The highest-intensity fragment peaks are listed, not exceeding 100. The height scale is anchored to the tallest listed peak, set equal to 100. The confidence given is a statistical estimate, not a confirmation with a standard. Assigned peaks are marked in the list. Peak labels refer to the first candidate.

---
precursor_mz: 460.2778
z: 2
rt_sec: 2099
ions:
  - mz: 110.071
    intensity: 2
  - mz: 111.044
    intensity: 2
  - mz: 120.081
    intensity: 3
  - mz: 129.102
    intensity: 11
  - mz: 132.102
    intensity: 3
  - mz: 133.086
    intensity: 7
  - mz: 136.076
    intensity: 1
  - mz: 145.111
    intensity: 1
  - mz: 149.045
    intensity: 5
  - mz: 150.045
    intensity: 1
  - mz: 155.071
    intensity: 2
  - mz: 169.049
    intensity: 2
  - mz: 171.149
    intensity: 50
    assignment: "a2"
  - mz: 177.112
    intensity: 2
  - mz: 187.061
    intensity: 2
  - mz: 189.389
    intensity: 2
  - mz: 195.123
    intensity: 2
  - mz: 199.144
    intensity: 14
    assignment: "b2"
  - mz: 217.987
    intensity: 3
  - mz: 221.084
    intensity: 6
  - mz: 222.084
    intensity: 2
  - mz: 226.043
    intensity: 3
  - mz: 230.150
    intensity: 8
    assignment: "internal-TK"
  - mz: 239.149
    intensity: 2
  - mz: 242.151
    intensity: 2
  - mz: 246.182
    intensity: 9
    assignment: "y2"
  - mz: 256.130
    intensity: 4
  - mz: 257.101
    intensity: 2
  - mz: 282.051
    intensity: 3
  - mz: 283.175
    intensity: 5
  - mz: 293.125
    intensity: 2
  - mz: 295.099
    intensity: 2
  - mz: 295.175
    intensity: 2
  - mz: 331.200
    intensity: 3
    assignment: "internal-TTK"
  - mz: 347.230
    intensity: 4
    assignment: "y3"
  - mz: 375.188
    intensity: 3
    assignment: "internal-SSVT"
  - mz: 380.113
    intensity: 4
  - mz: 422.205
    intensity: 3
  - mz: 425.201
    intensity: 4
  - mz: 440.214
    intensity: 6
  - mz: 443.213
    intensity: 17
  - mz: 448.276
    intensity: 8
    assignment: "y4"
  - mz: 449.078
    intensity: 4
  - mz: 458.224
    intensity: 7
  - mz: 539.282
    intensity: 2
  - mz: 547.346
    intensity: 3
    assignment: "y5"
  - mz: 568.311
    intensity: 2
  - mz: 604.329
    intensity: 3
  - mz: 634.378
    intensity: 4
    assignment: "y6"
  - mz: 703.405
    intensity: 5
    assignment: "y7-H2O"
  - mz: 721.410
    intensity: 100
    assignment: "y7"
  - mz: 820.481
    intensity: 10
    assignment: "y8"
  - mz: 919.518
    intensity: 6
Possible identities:
- VVSSVTTKV - 0.99
Modifications: none
Mass error: +2.7 ppm
Bonds covered: 7 of 8
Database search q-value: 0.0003
Species: Homo sapiens

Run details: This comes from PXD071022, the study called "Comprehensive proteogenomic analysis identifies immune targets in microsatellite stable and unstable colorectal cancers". The origin of the sample is Homo sapiens. Sample conditions: material: primary tumor tissue (colon); clinical group: colorectal adenocarcinoma; extract: HLA class I peptides (W6/32 immunoprecipitation). These peptides were analyzed without prior protease digestion. Instrument of acquisition: Orbitrap Ascend.